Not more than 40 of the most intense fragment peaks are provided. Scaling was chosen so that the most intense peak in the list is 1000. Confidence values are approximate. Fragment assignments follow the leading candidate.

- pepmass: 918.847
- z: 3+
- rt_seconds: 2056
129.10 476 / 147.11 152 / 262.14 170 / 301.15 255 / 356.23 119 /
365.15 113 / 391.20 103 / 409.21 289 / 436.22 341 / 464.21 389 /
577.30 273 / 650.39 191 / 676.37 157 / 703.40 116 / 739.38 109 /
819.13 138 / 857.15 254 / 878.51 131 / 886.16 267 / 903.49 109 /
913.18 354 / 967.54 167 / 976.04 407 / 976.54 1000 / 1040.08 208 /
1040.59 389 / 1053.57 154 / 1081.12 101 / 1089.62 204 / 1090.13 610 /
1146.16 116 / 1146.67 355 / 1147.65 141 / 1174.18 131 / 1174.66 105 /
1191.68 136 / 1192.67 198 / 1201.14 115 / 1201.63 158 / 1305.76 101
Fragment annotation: 147.11 y1+ +K, 262.14 y2+ +D, 409.21 y3+ +F, 650.39 y5+ +KI, 878.51 y7+ +ID, 1191.68 y10+ +GQK, 703.40 y12++ +TL, 976.04 y17++, 1040.08 y18++ +K, 1089.62 y19++ +V, 1146.16 y20++ +I, 301.15 b3+ +VSN, 464.21 b4+ +Y, 577.30 b5+ +I, 676.37 b6+ +V, 129.10 y1-H2O+, 391.20 y3-H2O+, 1174.66 y10-NH3+, 1081.12 y19-NH3++, 436.22 a4+, 913.18 precursor-NH3+++, 365.15 internal SNY, 1040.59 y18++ isotope
Top candidate: VSNYIVKPFTAETLGQKIDKIFDK (very strong, 99%)
Share of listed intensity explained: 56%
Bond coverage: 12 of 23
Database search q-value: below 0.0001
Protein: Response regulator (C3Y92_11525, A0A4P6HM72)
Position in protein: 104-127
Order not shown by the fragments: V1-N3, P8-E12, T13-L14, G15-K17, I18-D19, K20-I21

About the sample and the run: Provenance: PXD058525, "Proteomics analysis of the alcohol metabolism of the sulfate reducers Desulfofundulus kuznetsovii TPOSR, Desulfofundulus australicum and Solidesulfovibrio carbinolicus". Mid-exponential cells pelleted, sonicated, reduced (DTT), urea-denatured, acrylamide-alkylated, protein aggregation capture on magnetic beads, on-bead trypsin digestion, C8 cleanup; label-free nLC-MS/MS on Orbitrap Exploris 480. Enzymatic digestion was performed using trypsin. Instrument: Orbitrap Exploris 480; fragmentation: HCD.